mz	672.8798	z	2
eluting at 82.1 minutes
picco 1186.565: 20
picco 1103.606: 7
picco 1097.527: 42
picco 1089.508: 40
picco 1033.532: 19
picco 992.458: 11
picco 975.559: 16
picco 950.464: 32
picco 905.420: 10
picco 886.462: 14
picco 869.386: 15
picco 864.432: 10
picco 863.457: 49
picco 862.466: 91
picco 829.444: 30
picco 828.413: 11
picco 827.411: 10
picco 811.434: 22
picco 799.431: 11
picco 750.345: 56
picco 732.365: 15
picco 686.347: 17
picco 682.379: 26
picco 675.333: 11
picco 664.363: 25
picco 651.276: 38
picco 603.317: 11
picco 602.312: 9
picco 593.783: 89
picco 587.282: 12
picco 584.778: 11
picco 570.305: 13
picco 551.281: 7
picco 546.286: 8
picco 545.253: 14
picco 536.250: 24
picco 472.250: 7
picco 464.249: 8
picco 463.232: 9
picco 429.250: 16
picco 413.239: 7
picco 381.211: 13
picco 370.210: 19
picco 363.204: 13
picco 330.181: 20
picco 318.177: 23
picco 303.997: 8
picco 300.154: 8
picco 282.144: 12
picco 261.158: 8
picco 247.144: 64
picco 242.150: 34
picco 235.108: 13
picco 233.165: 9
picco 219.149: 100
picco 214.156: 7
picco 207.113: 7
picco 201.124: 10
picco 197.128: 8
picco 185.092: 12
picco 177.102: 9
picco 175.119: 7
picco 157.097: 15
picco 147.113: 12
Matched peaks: 147.113 (y1); 214.156 (a3); 242.150 (b3); 370.210 (b4); 664.363 (y6); 862.466 (y8); 975.559 (y9); 1103.606 (y10)
Peptide: GAIQIPTVSFSPK (confidence 90%)
Modified residues: none | Formula: C62H101N15O18 | Monoisotopic mass: 1343.7449 Da | Error: +0.1 ppm | Explained intensity: 16% | Bond coverage: 5 of 12 | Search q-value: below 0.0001 | Protein match: N-fatty-acyl-amino acid synthase/hydrolase PM20D1 (PM20D1, Q2T9M7) | Location: 57-69

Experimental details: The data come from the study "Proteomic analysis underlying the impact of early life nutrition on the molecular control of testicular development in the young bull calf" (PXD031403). In terms of species, the sample is from Bos taurus. Conditions of this sample: material: testes parenchyma. Proteins were proteolysed with trypsin. Fragmentation by HCD; spectra measured on Q Exactive.